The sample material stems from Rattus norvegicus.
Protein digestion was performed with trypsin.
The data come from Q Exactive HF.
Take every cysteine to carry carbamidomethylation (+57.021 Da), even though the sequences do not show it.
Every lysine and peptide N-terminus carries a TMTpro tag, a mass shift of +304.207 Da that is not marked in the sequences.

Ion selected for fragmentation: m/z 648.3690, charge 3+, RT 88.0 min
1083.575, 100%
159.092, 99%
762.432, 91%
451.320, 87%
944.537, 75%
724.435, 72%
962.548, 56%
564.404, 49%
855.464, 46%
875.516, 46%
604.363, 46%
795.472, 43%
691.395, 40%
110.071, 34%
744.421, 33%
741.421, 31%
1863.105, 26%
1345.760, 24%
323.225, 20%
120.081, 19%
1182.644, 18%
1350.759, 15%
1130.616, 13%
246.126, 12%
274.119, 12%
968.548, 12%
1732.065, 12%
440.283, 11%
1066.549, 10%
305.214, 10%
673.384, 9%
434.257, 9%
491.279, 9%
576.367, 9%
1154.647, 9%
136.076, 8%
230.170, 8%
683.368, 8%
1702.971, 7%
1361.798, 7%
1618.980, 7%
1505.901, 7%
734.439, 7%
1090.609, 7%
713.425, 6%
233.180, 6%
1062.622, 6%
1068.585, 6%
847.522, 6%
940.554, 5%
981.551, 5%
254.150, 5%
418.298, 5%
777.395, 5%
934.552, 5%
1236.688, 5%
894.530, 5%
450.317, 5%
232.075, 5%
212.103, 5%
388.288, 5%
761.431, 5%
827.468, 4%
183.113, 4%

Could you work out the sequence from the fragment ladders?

A precursor at m/z 648.3690 with charge 3+ means a neutral mass of 1942.085 Da.

y series, C-terminal end first, starting from the mass of water plus a proton (19.018):
y1 451.320: +432.302 = K(+304.21)
y2 564.404: +113.084 = L/I
y3 724.435: +160.031 = C(+57.02)
y4 795.472: +71.037 = A
y5 981.551: +186.079 = W
y6 1068.585: +87.034 = S
From the last y ion to the whole peptide (MH+): 874.51 = a gap that this step does not resolve

b series, N-terminal end first, starting from the mass of a proton (1.007):
b1 434.257: +433.250 = E with the terminal +304.21
b2 491.279: +57.022 = G
b3 604.363: +113.084 = L/I
b4 691.395: +87.032 = S
b5 762.432: +71.037 = A
b6 875.516: +113.084 = L/I
b7 962.548: +87.032 = S

The assignment is EGLSALSWACLK, and calculation gives its mass as 1942.084 Da. The mass differences alone cannot distinguish L from I.

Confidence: high
Fragment assignments:
ion	m/z
Imm-W	159.09
b5	762.43
y1	451.32
b7-H2O	944.54
y3	724.44
b7	962.55
y2	564.40
b6	875.52
b3	604.36
y4	795.47
b4	691.40
b5-H2O	744.42
b8-H2O	1130.62
internal SW-CO	246.13
internal SW	274.12
cleaved tag	305.21
b4-H2O	673.38
b1	434.26
b2	491.28
a3	576.37
a5	734.44
y6	1068.59
a6	847.52
y5	981.55
a7	934.55
internal AC	232.08